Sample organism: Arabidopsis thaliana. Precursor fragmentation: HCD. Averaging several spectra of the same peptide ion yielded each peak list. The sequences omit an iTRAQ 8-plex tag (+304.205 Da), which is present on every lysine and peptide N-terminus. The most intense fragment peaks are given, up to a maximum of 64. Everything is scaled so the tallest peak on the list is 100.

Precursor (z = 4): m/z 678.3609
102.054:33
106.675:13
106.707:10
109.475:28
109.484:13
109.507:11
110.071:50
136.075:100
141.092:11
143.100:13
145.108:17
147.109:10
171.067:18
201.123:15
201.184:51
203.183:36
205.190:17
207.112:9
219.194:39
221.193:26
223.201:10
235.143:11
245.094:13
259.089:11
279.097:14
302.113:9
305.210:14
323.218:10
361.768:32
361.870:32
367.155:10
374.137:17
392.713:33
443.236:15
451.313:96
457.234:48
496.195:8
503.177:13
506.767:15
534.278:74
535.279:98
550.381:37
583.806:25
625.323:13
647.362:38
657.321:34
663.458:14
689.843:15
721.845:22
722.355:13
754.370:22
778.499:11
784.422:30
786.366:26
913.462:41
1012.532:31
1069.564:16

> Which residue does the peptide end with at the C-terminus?
K, that is, lysine.

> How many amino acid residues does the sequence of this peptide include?
The peptide has 18 residues.

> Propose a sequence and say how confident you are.
#1 NDIHEVGPM(ox)EEVVYDLVK, 99%

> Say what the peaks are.
immonium Y at 136.075 | b7^2 at 535.279 | y1 at 451.313 | b2 at 534.278 | immonium H at 110.071 | b5^2 at 457.234 | b5 at 913.462 | b3 at 647.362 | y2 at 550.381 | b9^2 at 657.321 | b4^2 at 392.713 | immonium E at 102.054 | b6 at 1012.532 | b4 at 784.422 | b11^2 at 786.366 | b8^2 at 583.806 | b10^2 at 721.845 | internal PM(ox)E at 374.137 | b7 at 1069.564 | b6^2 at 506.767 | internal YD at 279.097 | whole tag at 305.210 | y3 at 663.458 | b10^2+i at 722.355 | internal PM(ox) at 245.094 | internal PM(ox)EE at 503.177 | internal EE at 259.089 | y4 at 778.499 | internal GPM(ox) at 302.113

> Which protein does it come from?
Photosynthetic NDH subunit of lumenal location 1, chloroplastic (PNSL1, O80634), residues 138 to 155.

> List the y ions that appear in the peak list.
y1, y2, y3 and y4.

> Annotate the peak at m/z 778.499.
m/z 778.499 corresponds to y4, i.e. the last 4 residues (DLVK), charge 1+.

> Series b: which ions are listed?
b2, b3, b4, b5, b6, b7, b8, b9, b10 and b11.